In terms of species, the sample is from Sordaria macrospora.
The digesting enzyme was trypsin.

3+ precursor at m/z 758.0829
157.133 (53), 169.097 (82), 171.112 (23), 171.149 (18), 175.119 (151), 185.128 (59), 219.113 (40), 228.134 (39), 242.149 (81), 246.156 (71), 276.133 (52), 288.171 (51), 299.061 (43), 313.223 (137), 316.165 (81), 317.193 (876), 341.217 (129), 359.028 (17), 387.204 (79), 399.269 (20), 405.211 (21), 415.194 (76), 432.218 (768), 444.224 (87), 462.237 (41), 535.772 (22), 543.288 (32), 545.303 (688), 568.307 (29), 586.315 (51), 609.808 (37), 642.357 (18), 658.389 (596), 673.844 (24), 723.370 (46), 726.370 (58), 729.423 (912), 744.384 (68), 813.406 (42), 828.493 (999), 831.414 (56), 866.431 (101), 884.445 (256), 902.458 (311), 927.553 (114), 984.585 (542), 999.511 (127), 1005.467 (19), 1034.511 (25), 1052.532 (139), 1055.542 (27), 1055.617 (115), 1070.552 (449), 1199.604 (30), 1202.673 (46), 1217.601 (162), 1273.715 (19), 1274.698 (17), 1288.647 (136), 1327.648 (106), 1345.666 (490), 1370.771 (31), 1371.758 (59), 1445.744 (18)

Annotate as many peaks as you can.
175.119: y1
246.156: y2
317.193: y3
432.218: y4
545.303: y5
658.389: y6
729.423: y7
828.493: y8
927.553: y9
984.585: y10
1055.617: y11
1202.673: y12
1273.715: y13
1370.771: y14
185.128: b2
242.149: b3
341.217: b4
586.315: b7
744.384: b9
831.414: b10
902.458: b11
999.511: b12
1070.552: b13
1217.601: b14
1288.647: b15
1345.666: b16
415.194: y4-NH3
568.307: b7-H2O
726.370: b9-H2O
813.406: b10-H2O
884.445: b11-H2O
1052.532: b13-H2O
1199.604: b14-H2O
1327.648: b16-H2O
157.133: a2
313.223: a4
169.097: internal AP
171.112: internal VA
219.113: internal AF
228.134: internal AGV
276.133: internal FAG
316.165: internal PAF
387.204: internal APAF
444.224: internal PAFAG
543.288: internal PAFAGV

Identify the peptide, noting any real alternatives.
* LAGVSGTSASAPAFAGVVALLN[Deamidated]AAR - near certain

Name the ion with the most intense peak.
m/z: 828.493 | Ion: y8 | Description: the last 8 residues (VALLNAAR), charge 1+